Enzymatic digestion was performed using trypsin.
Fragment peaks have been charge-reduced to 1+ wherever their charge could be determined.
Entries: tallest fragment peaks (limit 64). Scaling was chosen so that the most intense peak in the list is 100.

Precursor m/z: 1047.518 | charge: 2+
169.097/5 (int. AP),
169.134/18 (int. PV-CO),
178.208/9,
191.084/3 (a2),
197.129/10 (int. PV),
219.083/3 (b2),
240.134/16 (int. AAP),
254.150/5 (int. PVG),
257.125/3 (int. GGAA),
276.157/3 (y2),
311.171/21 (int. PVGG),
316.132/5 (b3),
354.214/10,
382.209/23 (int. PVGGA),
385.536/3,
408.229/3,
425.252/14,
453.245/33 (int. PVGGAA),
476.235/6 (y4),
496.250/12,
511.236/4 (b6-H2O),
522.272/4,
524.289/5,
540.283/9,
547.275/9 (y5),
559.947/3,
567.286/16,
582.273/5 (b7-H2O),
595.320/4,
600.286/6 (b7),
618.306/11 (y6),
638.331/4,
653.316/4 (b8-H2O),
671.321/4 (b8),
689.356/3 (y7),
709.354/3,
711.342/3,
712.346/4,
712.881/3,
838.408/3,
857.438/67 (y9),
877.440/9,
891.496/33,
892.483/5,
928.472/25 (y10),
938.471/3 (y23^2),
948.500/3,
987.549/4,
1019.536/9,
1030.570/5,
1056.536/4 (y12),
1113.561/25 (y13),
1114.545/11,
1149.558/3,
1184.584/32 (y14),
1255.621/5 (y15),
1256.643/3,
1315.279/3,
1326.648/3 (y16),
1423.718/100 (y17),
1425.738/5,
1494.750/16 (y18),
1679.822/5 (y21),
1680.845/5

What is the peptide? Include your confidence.
SMPVGGAAPAAAGGAAPAAAAAEEK
Estimated confidence: 99%

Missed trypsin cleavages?
The peptide contains none.

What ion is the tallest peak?
That peak, m/z 1423.718, is y17: the last 17 residues (PAAAGGAAPAAAAAEEK), charge 1+.

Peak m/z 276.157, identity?
That peak, m/z 276.157, is y2: the last 2 residues (EK), charge 1+.